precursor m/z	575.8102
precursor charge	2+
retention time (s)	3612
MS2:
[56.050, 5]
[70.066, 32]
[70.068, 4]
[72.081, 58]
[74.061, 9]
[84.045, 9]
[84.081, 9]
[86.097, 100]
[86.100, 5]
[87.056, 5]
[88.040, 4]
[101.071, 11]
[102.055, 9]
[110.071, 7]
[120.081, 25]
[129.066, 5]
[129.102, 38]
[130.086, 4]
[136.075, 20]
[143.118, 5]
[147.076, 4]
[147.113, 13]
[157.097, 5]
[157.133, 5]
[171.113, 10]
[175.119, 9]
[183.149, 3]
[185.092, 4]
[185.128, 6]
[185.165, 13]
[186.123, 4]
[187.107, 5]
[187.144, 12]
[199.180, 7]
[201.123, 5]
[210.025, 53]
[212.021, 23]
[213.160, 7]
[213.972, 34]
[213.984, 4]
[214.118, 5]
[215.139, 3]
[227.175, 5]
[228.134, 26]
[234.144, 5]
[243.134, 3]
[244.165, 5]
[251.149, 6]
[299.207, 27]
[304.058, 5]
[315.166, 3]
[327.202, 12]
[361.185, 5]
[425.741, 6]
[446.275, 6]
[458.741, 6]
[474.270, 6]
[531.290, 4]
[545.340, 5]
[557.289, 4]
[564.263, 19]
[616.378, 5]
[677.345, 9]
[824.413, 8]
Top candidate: LGGVFIGSGESK
Confidence in the match: confident
Alternatives: none close
Modifications: none
Mass error: +2.5 ppm
Bond coverage: 7 of 11
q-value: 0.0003
From protein: ribonuclease Z (CNAG_05975, J9VSB0)
Taxon: Cryptococcus neoformans
Stretches of unproven order: L1-G2, G7-E10
Peak annotations:
147.113,y1
234.144,y2
564.263,y6
677.345,y7
824.413,y8
171.113,b2
228.134,b3
327.202,b4
474.270,b5
129.102,y1-H2O
130.086,y1-NH3
143.118,a2
299.207,a4
446.275,a5
214.118,internal GGV
315.166,internal IGSG
361.185,internal GGVF
72.081,imm. V
84.045,imm. E-H2O
84.081,imm. K-NH3
86.097,imm. L/I
102.055,imm. E
120.081,imm. F

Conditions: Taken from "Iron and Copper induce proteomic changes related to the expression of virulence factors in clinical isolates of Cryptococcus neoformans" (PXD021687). Organism(s): Cryptococcus neoformans VNI. Cells were broken by bead beating in lysis buffer and the cytoplasmic extract was cleaned on a concentrator gel. Proteins were reduced, alkylated and digested in-gel with trypsin. Label-free nanoLC-MS/MS was run on an EASY-nLC1000 with a Q Exactive HF. Sample conditions: strain: clinical isolate 2807 (VNI); material: cytoplasmic protein extract of yeast cells; medium: minimal medium. Enzyme used for proteolysis: trypsin. Spectra from Q Exactive HF.